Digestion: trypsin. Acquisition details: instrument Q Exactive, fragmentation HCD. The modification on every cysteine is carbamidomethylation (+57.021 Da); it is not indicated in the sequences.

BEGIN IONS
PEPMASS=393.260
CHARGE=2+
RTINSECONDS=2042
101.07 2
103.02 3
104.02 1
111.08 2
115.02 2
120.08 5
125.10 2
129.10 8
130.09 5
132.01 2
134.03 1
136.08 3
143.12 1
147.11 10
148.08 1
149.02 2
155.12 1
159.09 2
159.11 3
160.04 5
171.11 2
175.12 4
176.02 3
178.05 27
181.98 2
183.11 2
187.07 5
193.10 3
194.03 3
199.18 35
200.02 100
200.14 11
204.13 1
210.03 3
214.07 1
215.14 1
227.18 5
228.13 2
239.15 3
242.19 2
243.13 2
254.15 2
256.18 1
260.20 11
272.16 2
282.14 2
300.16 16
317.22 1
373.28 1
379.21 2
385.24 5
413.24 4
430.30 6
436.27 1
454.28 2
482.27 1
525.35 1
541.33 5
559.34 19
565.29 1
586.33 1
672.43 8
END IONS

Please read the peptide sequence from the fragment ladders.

The neutral mass is 784.505 Da for the 2+ precursor at m/z 393.260.

The y ions, taken from the C-terminus, build up from water plus a proton (19.018):
y1 147.11: +128.09 = K
y2 260.20: +113.09 = L/I
y3 373.28: +113.08 = L/I
y4 430.30: +57.02 = G
y5 559.34: +129.04 = E
y6 672.43: +113.09 = L/I
End of the y ladder to MH+: 113.08 = L/I

b series (read from the N-terminus; start 1.007, a proton):
b2 227.18: +226.17 = possibly L/I + L/I
b 413.24: +186.06 = a gap that could be W, or A + D, or E + G
Beyond the last b ion, up to the whole peptide (MH+, less water): 354.26 = a gap, not read here

The sequence assigned to this spectrum is LIEGLLK, and its computed mass is 784.506 Da. These steps cannot tell L from I.

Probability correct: 0.99
Fragment annotation: a_2 at 199.18, y_5 at 559.34, int IEG at 300.16, y_2 at 260.20, y_1 at 147.11, y_6 at 672.43, y_1-H2O at 129.10, y_4 at 430.30, y_5-H2O at 541.33, y_1-NH3 at 130.09, b_2 at 227.18, a_4 at 385.24, b_4 at 413.24, int IEG-H2O at 282.14, y_2-H2O at 242.19, y_3 at 373.28